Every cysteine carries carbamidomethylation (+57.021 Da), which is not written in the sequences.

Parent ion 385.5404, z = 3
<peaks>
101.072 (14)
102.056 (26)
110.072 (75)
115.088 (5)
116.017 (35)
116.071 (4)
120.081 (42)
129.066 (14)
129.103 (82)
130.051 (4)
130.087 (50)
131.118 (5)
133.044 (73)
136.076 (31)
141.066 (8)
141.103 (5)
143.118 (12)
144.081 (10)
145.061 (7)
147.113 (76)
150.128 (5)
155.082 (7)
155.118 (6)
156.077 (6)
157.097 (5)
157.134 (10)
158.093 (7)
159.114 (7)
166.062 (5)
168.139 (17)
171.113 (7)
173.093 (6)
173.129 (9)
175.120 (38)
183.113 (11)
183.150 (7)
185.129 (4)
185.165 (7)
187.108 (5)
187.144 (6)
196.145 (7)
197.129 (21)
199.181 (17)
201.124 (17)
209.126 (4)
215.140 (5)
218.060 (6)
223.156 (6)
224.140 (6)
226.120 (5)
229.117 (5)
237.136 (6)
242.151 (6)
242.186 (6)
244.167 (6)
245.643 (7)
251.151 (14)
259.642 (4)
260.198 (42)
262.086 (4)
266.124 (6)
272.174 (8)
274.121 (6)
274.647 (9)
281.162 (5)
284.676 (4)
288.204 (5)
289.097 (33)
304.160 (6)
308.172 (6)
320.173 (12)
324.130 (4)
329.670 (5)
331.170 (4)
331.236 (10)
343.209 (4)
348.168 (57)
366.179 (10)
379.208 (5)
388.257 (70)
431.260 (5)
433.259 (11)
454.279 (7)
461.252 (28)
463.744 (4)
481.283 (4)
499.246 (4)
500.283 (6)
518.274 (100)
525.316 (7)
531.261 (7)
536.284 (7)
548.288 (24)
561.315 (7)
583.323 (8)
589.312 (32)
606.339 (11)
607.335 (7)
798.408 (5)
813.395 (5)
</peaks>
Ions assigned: y1 = 147.113; y2 = 260.198; y3 = 331.236; y4 = 388.257; y5 = 548.288; y5²⁺ = 274.647; y9²⁺ = 463.744; b2 = 229.117; b3 = 366.179; b5 = 536.284; y1-H2O = 129.103; y1-NH3 = 130.087; y2-H2O = 242.186; y5-NH3 = 531.261; b3-H2O = 348.168; b4-H2O = 461.252; b5-H2O = 518.274; b5-H2O²⁺ = 259.642; b6-H2O = 589.312; a1 = 102.056; a2 = 201.124; int GA-CO = 101.072; int GA = 129.066; int LG-CO = 143.118; int AL-CO = 157.134; int LG = 171.113; int AL = 185.129; int CG = 218.060; int HL-CO = 223.156; int VH = 237.136; int LGA = 242.151; int HL = 251.151; int GAC = 289.097; int HLG = 308.172; int HLGA = 379.208; imm. H = 110.072; imm. C(cam) = 133.044
Top candidate: EVHLGACGALK
Probability: 99%
Also possible: n/a
Theoretical neutral mass: 1153.5914 Da; Bonds covered: 8 of 10; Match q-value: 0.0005; Protein: Catenin delta-1 (CTNND1, O60716); Residues: 423-433; Protein's organism: Homo sapiens

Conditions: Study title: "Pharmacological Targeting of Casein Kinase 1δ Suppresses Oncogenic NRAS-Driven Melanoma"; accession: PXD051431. The biological material was derived from Homo sapiens. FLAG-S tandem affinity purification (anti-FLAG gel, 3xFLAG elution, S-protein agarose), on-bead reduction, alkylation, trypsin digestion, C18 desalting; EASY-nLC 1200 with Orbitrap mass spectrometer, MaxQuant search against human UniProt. Experimental condition: strain: SK-MEL-103; material: cells; treatment: bait: FLAG-S-NRAS Q61R; extract: tandem affinity purification (anti-FLAG then S-protein). Protease: trypsin. Note that the data were acquired on Q Exactive with HCD fragmentation.